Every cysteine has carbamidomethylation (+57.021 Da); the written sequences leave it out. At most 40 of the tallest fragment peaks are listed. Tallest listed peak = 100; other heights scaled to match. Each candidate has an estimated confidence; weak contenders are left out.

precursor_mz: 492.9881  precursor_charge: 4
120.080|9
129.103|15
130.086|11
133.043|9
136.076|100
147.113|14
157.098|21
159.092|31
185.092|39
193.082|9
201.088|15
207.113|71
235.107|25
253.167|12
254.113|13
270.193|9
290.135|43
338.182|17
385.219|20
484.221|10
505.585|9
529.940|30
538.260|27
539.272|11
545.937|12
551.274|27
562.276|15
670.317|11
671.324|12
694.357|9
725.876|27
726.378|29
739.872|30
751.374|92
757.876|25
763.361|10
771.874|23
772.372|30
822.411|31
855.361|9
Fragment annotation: y2 193.082, y3 290.135, y10²⁺ 562.276, b2 270.193, b3 385.219, b12²⁺ 771.874, b2-NH3 253.167, b12-NH3²⁺ 763.361, imm F 120.080, imm W 159.092, b12²⁺ isotope 772.372
Best candidate: IRDM[+15.9949]QWHQRGAFHPSS
Chance of being right: 90%
PTMs: oxidation on M4 | Formula: C85H125N29O24S | Calculated monoisotopic mass: 1967.9173 Da | Cleavages seen: 6 of 15 | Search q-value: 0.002 | Protein match: Beta-crystallin B2 (CRYBB2, P02522) | Precursor neutral mass: 1967.923 Da | Stretches of unproven order: I1-R2, M4-W6, H7-F12

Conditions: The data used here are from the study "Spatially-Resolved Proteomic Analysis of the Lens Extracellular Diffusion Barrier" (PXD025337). The sample derives from Bos taurus. Proteins were subjected to digestion with trypsin. Instrument = Q Exactive Plus; fragmentation = HCD.